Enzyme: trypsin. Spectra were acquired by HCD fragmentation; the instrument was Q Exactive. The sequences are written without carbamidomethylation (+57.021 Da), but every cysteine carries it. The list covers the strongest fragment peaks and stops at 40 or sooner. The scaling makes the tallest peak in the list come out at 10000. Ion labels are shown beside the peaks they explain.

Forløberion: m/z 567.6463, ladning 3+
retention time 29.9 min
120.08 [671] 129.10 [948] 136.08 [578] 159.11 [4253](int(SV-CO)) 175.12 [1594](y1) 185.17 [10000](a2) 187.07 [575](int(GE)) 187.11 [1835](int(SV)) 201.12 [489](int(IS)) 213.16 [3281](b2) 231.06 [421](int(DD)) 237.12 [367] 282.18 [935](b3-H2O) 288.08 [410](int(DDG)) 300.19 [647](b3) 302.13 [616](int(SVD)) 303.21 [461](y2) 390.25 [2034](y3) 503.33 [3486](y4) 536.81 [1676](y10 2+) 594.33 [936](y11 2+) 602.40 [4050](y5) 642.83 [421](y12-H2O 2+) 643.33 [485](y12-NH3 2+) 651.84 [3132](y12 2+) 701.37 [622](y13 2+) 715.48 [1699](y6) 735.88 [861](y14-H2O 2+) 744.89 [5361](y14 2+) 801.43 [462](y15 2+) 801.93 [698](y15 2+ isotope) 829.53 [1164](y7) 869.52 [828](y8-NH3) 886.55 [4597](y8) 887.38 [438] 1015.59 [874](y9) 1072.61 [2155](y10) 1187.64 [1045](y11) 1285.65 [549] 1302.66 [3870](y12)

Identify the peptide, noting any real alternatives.
1) VISVDDGEGNIVLSKR - 0.99

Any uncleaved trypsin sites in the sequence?
1, namely after K15.

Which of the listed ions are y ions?
y1, y2, y3, y4, y5, y6, y7, y8, y9, y10, y11, y12, y13, y14 and y15.

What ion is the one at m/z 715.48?
It is y6 at m/z 715.48: the last 6 residues (IVLSKR), charge 1+.